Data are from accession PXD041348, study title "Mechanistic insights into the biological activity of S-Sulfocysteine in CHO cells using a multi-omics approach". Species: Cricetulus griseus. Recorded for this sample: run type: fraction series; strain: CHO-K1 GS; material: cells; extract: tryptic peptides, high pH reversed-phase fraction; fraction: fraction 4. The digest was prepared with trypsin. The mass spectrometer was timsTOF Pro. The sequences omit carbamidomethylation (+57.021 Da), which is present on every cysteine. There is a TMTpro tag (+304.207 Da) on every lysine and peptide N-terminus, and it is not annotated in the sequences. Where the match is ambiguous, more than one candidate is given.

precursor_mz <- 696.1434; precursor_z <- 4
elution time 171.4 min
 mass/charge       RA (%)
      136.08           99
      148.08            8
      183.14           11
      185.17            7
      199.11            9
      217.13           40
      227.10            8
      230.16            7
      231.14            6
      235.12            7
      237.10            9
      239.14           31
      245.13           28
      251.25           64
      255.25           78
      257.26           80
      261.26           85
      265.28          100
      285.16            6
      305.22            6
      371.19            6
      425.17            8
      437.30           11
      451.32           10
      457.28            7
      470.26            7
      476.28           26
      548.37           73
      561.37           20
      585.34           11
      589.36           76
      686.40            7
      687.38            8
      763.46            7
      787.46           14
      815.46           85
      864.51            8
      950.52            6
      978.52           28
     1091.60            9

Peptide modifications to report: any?
No.

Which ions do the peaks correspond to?
136.08 is imm. Y, 371.19 is int(LQE), 451.32 is y1, 457.28 is int(LPFV), 470.26 is int(VLQE), 476.28 is b2, 548.37 is y2, 561.37 is a3, 585.34 is int(PFVLQ), 589.36 is b3, 763.46 is y4, 815.46 is b5, 864.51 is y5, 950.52 is a6, 978.52 is b6, 1091.60 is b7

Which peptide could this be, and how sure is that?
GNLPEYLPFVLQEITSQPK
Match probability: 0.99